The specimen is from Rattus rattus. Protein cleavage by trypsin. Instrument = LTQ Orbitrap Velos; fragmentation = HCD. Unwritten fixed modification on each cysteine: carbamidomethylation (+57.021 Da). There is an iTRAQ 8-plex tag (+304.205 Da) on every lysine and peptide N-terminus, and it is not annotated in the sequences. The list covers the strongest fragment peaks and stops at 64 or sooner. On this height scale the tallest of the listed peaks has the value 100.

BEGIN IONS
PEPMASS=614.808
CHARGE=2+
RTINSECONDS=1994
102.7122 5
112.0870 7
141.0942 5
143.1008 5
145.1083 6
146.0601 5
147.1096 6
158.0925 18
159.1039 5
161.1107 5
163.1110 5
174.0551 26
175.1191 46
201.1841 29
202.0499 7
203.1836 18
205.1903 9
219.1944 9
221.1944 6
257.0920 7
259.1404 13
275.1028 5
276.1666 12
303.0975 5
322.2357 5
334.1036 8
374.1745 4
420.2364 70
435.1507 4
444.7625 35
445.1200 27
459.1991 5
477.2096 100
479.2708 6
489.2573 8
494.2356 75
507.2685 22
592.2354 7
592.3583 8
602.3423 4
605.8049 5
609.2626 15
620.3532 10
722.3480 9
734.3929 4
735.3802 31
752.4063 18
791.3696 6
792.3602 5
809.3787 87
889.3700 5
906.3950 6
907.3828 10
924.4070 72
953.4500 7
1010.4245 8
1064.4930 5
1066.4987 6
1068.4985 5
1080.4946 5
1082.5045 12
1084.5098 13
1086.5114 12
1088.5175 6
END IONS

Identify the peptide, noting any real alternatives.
{"DSLDW(diox)TR": "90%"}

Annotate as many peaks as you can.
175.1191 is y1 | 276.1666 is y2 | 494.2356 is y3 | 609.2626 is y4 | 722.3480 is y5 | 809.3787 is y6 | 420.2364 is b1 | 507.2685 is b2 | 620.3532 is b3 | 735.3802 is b4 | 953.4500 is b5 | 158.0925 is y1-NH3 | 259.1404 is y2-NH3 | 477.2096 is y3-NH3 | 592.2354 is y4-NH3 | 791.3696 is y6-H2O | 489.2573 is b2-H2O | 602.3423 is b3-H2O | 592.3583 is a3 | 605.8049 is parent-H2O++ | 334.1036 is internal DW(diox) | 435.1507 is internal DW(diox)T | 112.0870 is immonium R-NH3 | 792.3602 is y6-H2O iso1

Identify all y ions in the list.
y1, y2, y3, y4, y5 and y6.

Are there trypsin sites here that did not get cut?
There are none.

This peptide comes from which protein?
Bifunctional arginine demethylase and lysyl-hydroxylase JMJD6 (Jmjd6, Q6AYK2, Rattus norvegicus), residues 22 to 28.

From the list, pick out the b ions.
b1, b2, b3, b4 and b5.